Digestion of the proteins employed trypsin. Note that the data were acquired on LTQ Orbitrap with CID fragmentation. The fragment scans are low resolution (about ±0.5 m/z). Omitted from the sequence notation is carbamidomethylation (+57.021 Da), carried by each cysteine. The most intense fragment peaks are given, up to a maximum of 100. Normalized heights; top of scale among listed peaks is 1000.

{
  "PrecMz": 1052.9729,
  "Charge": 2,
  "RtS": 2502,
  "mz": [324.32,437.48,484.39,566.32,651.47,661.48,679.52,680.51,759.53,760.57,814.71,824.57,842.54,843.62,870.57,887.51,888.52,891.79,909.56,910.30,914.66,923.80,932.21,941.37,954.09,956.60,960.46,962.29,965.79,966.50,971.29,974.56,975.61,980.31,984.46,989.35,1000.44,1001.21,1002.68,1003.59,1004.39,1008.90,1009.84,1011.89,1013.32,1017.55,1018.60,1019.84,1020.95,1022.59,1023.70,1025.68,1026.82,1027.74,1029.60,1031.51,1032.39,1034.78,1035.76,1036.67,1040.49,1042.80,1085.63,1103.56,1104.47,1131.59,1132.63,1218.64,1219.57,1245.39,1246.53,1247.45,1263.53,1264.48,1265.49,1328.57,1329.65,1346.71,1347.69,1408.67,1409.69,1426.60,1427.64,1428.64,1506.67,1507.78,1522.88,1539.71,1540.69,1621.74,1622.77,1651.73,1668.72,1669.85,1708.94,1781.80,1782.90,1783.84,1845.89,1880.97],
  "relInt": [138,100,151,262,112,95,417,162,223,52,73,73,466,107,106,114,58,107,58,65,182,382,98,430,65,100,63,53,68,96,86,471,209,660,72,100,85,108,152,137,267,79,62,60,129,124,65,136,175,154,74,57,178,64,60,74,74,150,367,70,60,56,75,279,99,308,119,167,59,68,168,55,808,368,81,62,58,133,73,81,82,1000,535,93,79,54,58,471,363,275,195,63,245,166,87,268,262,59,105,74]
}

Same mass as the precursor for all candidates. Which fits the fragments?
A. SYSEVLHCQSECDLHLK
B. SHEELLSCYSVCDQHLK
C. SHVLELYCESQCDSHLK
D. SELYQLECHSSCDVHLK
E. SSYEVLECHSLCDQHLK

C
Count of matched b and y ions: 12 for A, 9 for B, 29 for C, 8 for D and 11 for E.

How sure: 99%
Ion assignments:
y4+	484.39
y6+	759.53
y7+	887.51
y8+	974.56
y9+	1103.56
y10+	1263.53
y11+	1426.60
y12+	1539.71
y13+	1668.72
y14+	1781.80
y14++	891.79
y15+	1880.97
y15++	941.37
b3+	324.32
b5+	566.32
b6+	679.52
b7+	842.54
b8+	1002.68
b9+	1131.59
b10+	1218.64
b11+	1346.71
b12+	1506.67
b13+	1621.74
b15+	1845.89
b15++	923.80
b16++	980.31
y9-H2O+	1085.63
y10-NH3+	1246.53
y11-H2O+	1408.67
y11-NH3+	1409.69
y13-NH3+	1651.73
b6-H2O+	661.48
b7-H2O+	824.57
b8-H2O+	984.46
b11-H2O+	1328.57
a6+	651.47
b6+ M+1	680.51
y6+ M+1	760.57
b7+ M+1	843.62
y7+ M+1	888.52
y8+ M+1	975.61
y9+ M+1	1104.47
b9+ M+1	1132.63
b10+ M+1	1219.57
y10-NH3+ M+1	1247.45
y10+ M+1	1264.48
b11+ M+1	1347.69
y11+ M+1	1427.64
b12+ M+1	1507.78
y12+ M+1	1540.69
b13+ M+1	1622.77
y13+ M+1	1669.85
y14+ M+1	1782.90